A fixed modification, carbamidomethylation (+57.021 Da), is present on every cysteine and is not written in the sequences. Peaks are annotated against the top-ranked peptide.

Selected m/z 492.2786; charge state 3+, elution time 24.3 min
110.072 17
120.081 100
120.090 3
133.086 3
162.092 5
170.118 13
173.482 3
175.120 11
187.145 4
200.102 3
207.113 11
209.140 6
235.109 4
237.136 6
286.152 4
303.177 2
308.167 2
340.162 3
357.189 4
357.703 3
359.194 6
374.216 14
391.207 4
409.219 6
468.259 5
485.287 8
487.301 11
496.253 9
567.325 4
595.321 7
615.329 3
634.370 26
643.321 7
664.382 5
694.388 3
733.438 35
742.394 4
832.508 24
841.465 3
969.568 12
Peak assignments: 175.120 y1 | 303.177 y2 | 374.216 y3 | 487.301 y4 | 634.370 y5 | 733.438 y6 | 832.508 y7 | 969.568 y8 | 485.287 y8++ | 664.382 y11++ | 235.109 b2 | 643.321 b5 | 742.394 b6 | 841.465 b7 | 286.152 y2-NH3 | 357.189 y3-NH3 | 207.113 a2 | 615.329 a5 | 200.102 internal AQ | 209.140 internal HV-CO | 237.136 internal HV | 359.194 internal SGK(+86.04) | 409.219 internal GK(+86.04)H | 496.253 internal SGK(+86.04)H | 110.072 imm H | 120.081 imm F
Peptide: FSGK(+86.04)HVVFIAQR [good]
PTMs: hydroxyisobutyrylation on K4
Formula: C69H107N19O17
Calculated mass: 1473.8092 Da
Backbone bonds with an ion: 10 of 11
From protein: Small ribosomal subunit protein eS7 (Rps7, P62082)
Protein positions: 87-98
Taxon: Mus musculus

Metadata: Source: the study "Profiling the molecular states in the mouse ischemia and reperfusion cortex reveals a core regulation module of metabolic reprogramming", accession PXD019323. The sample was taken from Mus musculus. Proteins were cut into peptides with trypsin. Instrument = Q Exactive Plus; fragmentation = HCD.